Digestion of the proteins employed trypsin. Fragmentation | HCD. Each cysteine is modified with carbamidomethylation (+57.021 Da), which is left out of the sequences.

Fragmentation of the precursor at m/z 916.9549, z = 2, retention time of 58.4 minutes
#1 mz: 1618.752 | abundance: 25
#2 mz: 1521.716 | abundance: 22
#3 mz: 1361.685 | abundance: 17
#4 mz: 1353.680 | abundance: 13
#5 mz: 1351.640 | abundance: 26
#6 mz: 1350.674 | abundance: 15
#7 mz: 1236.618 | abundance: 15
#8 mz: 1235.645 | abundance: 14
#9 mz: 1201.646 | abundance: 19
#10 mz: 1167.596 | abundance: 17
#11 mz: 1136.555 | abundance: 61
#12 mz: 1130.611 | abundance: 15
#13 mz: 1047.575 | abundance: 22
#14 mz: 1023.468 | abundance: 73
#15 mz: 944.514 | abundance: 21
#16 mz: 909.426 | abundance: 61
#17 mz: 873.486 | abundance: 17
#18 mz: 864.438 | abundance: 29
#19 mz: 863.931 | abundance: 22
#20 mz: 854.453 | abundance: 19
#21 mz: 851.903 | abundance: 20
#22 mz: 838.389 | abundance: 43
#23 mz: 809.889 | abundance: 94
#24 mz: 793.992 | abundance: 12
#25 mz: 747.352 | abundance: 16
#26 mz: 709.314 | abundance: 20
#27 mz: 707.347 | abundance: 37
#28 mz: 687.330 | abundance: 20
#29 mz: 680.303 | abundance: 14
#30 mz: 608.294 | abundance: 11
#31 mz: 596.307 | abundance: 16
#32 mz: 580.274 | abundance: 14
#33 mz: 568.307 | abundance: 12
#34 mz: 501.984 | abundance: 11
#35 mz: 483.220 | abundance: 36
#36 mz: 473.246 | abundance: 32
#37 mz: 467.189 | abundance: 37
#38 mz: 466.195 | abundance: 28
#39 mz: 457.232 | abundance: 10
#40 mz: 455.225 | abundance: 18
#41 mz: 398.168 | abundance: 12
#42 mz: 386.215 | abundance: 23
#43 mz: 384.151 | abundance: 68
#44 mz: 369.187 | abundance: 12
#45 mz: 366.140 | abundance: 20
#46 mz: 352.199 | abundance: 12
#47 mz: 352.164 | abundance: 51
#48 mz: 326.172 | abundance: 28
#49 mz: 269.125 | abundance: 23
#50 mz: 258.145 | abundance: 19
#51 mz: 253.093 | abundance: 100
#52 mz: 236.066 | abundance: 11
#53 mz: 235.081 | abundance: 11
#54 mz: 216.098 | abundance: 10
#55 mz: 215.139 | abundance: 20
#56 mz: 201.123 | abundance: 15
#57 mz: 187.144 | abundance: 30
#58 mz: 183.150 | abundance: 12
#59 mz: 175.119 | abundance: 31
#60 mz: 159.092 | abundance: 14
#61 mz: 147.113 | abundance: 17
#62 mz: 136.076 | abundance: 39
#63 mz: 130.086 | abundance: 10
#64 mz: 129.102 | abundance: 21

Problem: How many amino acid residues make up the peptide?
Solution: Length: 17 residues.

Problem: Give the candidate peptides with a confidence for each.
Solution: TLPGNDVINAMSFSPNR
Conf.: very strong

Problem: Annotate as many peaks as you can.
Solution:
175.119 y(1)+
386.215 y(3)+
473.246 y(4)+
707.347 y(6)+
838.389 y(7)+
909.426 y(8)+
1023.468 y(9)+
1136.555 y(10)+
1521.716 y(14)+
1618.752 y(15)+
809.889 y(15)++
215.139 b(2)+
369.187 y(3)-NH3+
580.274 b(6)-H2O+
187.144 a(2)+
269.125 int PGN
384.151 int PGND
483.220 int PGNDV
596.307 int PGNDVI

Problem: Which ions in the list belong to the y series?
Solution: y1, y3, y4, y6, y7, y8, y9, y10, y14 and y15.